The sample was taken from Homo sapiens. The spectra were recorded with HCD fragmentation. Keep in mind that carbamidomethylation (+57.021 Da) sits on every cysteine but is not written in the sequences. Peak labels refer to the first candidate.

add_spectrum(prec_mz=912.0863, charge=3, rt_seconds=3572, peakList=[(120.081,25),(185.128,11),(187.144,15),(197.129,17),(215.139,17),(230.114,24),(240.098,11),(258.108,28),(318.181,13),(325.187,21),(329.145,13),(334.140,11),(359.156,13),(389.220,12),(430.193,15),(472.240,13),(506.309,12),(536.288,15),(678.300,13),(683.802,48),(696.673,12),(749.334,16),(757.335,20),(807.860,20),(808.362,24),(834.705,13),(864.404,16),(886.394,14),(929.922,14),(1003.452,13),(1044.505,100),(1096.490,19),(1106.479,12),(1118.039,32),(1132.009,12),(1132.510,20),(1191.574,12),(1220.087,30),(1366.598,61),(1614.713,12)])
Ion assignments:
| m/z | ion |
|---|---|
| 678.300 | y6 |
| 749.334 | y7 |
| 886.394 | y8 |
| 1106.479 | y10 |
| 1366.598 | y12 |
| 683.802 | y12++ |
| 757.335 | y13++ |
| 1614.713 | y14 |
| 807.860 | y14++ |
| 864.404 | y15++ |
| 929.922 | y16++ |
| 1003.452 | y17++ |
| 1096.490 | y19++ |
| 1132.009 | y20++ |
| 215.139 | b2 |
| 472.240 | b4 |
| 197.129 | b2-H2O |
| 325.187 | b3-H2O |
| 187.144 | a2 |
| 230.114 | int. TQ |
| 240.098 | int. QE-H2O |
| 258.108 | int. QE |
| 329.145 | int. QEA |
| 334.140 | int. GEF |
| 359.156 | int. TQE |
| 430.193 | int. TQEA |
| 120.081 | immonium F |
| 808.362 | y14++ isotope |
| 1132.510 | y20++ isotope |
Peptide call: ITQEAGEFMITFPYGYHAGFNHGF - high, 99%
Chemical formula: C129H172N30O35S
Monoisotopic mass: 2733.2322 Da
Error: +1.8 ppm
Share of listed intensity explained: 68%
Observed mass: 2733.237 Da
Stretches of unproven order: I1-T2, Q3-E4, G6-E7, P13-Y14, G15-Y16, G19-F24